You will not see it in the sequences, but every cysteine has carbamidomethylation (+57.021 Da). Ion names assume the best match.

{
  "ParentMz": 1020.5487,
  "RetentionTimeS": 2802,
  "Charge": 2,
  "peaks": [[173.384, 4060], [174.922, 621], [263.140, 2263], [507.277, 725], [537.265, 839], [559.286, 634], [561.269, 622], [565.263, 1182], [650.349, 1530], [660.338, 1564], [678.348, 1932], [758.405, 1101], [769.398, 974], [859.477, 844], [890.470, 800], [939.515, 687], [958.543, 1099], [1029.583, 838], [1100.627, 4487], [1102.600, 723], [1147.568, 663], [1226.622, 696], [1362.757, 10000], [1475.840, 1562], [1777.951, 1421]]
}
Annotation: 263.140: y2 | 769.398: y8 | 939.515: y10 | 1362.757: y15 | 1475.840: y16 | 565.263: b6 | 678.348: b7 | 1777.951: b20 | 660.338: b7-H2O | 537.265: a6 | 650.349: a7
Peptide call: GVTSGYLPLGGVAVAGHVAAPF
Assignment confidence: 0.60
Competing matches: none found

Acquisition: The biological material was derived from Ferrimicrobium acidiphilum DSM 19497. The sample: strain: DSM 19497; material: cells. Peptides were produced with trypsin as the protease. Note that the data were acquired on Orbitrap Fusion with HCD fragmentation.